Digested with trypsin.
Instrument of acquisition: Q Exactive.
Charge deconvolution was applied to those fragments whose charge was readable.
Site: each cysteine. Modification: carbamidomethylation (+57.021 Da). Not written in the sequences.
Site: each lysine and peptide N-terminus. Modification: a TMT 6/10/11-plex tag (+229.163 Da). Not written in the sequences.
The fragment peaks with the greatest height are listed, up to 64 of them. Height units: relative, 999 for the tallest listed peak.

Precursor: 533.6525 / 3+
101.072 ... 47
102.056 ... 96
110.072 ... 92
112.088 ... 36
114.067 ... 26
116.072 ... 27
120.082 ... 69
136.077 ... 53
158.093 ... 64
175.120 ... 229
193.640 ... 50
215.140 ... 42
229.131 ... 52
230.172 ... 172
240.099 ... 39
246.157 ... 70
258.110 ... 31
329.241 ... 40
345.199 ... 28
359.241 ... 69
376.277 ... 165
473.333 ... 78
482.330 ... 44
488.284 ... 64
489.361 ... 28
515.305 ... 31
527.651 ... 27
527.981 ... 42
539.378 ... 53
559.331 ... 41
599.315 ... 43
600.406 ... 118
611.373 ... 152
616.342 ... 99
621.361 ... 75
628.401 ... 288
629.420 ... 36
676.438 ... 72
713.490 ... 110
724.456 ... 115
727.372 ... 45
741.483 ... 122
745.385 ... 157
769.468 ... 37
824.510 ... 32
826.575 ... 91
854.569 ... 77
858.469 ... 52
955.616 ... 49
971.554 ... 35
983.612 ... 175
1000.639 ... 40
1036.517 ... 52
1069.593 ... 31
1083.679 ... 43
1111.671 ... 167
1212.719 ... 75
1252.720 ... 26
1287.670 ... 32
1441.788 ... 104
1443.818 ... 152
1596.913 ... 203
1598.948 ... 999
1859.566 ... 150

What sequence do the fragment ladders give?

Precursor neutral mass is 1597.936 Da (m/z 533.6525, charge state 3+).

Series: y; read from: C-terminus; start: water plus a proton (19.018):
y1 175.120: +156.102 = R
y2 246.157: +71.037 = A
y3 359.241: +113.084 = L/I
y4 488.284: +129.043 = E
y5 616.342: +128.058 = Q
y6 745.385: +129.043 = E
y7 858.469: +113.084 = L/I
y8 971.554: +113.085 = L/I
From the end of the y ladder to the whole peptide (MH+): 627.39 = an open gap

The b-ion series, read from the N-terminus, with a start of 1.007 (one proton):
b? 628.401: +627.394 = an open gap
b? 741.483: +113.082 = L/I
b? 854.569: +113.086 = L/I
b? 983.612: +129.043 = E
b? 1111.671: +128.059 = Q

What the steps support is <gap 627.394>LLEQELAR; they leave the rest open. Mass does not tell L from I, so L stands for either.

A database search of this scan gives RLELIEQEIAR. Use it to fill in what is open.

- (tmt)-RLE: calculated 627.391, observed 627.394
The peptide's calculated mass is 1597.935 Da.

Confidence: 99%
Peak assignments: 175.120 (y1 +R) | 246.157 (y2 +A) | 359.241 (y3 +I) | 488.284 (y4 +E) | 616.342 (y5 +Q) | 745.385 (y6 +E) | 858.469 (y7 +I) | 971.554 (y8 +L) | 193.640 (b1++ +R) | 628.401 (b3 +LE) | 741.483 (b4 +L) | 854.569 (b5 +I) | 983.612 (b6 +E) | 1111.671 (b7 +Q) | 158.093 (y1-NH3) | 229.131 (y2-NH3) | 599.315 (y5-NH3) | 727.372 (y6-H2O) | 482.330 (b2-NH3) | 611.373 (b3-NH3) | 724.456 (b4-NH3) | 600.406 (a3) | 713.490 (a4) | 826.575 (a5) | 955.616 (a6) | 1083.679 (a7) | 527.651 (p-H2O+++) | 527.981 (p-NH3+++) | 1598.948 (p) | 101.072 (imm(Q)) | 102.056 (imm(E)) | 112.088 (imm(R-NH3)) | 230.172 (whole tag)